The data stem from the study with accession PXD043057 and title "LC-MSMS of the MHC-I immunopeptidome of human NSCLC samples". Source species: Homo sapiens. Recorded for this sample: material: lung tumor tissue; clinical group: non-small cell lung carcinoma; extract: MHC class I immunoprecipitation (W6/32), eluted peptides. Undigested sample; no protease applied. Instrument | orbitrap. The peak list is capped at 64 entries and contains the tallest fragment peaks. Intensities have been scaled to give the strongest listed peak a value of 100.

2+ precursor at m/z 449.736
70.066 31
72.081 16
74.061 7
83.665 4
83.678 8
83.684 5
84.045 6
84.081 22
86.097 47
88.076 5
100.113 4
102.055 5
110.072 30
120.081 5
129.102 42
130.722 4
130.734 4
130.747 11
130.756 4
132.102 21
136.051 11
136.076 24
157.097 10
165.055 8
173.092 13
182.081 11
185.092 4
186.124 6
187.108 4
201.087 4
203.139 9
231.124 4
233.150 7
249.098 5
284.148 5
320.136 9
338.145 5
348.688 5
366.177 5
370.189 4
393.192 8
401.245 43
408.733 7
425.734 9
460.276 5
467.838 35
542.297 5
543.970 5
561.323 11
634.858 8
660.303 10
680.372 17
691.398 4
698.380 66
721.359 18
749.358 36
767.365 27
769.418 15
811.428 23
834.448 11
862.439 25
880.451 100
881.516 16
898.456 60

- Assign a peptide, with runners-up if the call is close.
  EAHTKEAL
Estimated probability: 99%
Alternative assignments: nothing close

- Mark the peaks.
  imm. T 74.061, imm. E-18 84.045, imm. K-17 84.081, imm. L/I 86.097, a1 102.055, imm. H 110.072, y1 132.102, a2 173.092, b2 201.087, y2 203.139, b5^2 284.148, b3-18 320.136, b3 338.145, y4 460.276, y5 561.323, y6-18 680.372, y6 698.380, b7-18 749.358, b7 767.365, y7 769.418, prec 898.456

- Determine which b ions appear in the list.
  b2, b3, b5 and b7.

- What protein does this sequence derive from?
  Lysine-specific demethylase PHF2 (PHF2, O75151), residues 549 to 556.